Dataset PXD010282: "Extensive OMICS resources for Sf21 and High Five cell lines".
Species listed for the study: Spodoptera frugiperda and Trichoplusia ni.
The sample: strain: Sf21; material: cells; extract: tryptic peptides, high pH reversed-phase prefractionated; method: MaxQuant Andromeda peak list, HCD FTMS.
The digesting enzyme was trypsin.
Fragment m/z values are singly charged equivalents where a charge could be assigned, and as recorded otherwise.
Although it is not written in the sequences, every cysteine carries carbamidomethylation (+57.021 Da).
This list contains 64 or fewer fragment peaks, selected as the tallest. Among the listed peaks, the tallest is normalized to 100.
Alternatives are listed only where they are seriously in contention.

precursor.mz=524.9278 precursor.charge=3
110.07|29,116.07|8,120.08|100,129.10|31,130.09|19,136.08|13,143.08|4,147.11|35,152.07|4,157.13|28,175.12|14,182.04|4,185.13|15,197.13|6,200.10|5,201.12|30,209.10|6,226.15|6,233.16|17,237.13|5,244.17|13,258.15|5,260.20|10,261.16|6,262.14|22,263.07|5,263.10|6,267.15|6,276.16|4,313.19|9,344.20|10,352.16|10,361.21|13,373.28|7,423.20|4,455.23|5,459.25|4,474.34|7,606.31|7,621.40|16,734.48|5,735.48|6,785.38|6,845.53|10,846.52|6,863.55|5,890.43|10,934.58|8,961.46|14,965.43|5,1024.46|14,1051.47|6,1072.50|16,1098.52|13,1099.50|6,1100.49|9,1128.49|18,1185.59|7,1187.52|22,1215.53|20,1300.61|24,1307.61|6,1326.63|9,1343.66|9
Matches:
  LFDVHAWDDLVDK, 99%
Modified residues: none; Monoisotopic mass: 1571.7620 Da; Error: -0.3 ppm; Intensity explained: 40%; Backbone bonds with an ion: 7 of 12; From protein: Uncharacterized protein LOC118279006 (LOC118279006, A0A9R0F3W3); Residues: 1544-1556; Organism: Spodoptera frugiperda; Neutral mass: 1571.762 Da
Peak assignments: 147.11: y1, 262.14: y2, 361.21: y3, 890.43: y7, 961.46: y8, 1098.52: y9, 261.16: b2, 129.10: y1-H2O, 130.09: y1-NH3, 233.16: a2, 352.16: int. DVH, 423.20: int. DVHA, 110.07: imm. H, 120.08: imm. F